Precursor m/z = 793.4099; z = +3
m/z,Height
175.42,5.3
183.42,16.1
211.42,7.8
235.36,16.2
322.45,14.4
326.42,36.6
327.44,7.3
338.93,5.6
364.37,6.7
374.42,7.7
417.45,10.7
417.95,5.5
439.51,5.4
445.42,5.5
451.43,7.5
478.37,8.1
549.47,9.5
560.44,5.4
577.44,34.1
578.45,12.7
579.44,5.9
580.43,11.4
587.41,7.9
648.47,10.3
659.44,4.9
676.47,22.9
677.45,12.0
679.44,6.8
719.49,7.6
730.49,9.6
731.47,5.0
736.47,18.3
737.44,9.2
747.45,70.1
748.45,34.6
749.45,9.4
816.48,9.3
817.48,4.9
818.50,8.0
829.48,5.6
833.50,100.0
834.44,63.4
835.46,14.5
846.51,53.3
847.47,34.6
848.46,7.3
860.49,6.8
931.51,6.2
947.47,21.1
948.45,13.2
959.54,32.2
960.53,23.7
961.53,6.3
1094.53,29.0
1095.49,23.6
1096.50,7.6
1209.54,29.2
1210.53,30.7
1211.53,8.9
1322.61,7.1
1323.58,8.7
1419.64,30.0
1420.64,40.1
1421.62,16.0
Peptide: PHENVVAVLPIDFNPGVEEFR (prob. 99%)
Molecular formula: C109H164N28O32; Monoisotopic mass: 2377.2066 Da; Precursor mass error: +0.5 ppm; Intensity explained: 75%; Backbone bonds with an ion: 19 of 20; Protein's organism: Trichodesmium erythraeum
Annotated peaks: 833.50 -> y7, 747.45 -> b7, 834.44 -> y7 13C, 846.51 -> b8, 748.45 -> b7 13C, 847.47 -> b8 13C, 577.44 -> b5, 959.54 -> b9, 1419.64 -> y12, 1209.54 -> y10, 1094.53 -> y9, 960.53 -> b9 13C, 1095.49 -> y9 13C, 676.47 -> b6, 947.47 -> y8, 736.47 -> y6, 235.36 -> b2, 322.45 -> y2, 948.45 -> y8 13C, 578.45 -> b5 13C, 677.45 -> b6 13C, 580.43 -> y4, 417.45 -> y7 2+, 648.47 -> a6, 730.49 -> b7-NH3, 816.48 -> y14 2+ or y7-NH3, 737.44 -> y6 13C, 478.37 -> b4, 818.50 -> a8, 374.42 -> b7 2+, 451.43 -> y3, 1322.61 -> y11, 679.44 -> y5, 364.37 -> b3, 931.51 -> a9, 829.48 -> b8-NH3, 338.93 -> b6 2+, 560.44 -> b5-NH3, 175.42 -> y1, 731.47 -> b7-NH3 13C, 659.44 -> b6-NH3

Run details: The sample is from Trichodesmium erythraeum IMS101. Conditions of this sample: strain: IMS101. The protein sample was treated with trypsin for digestion. Instrument used: Orbitrap Fusion. Low-resolution MS/MS; allow 0.5 m/z on fragment masses.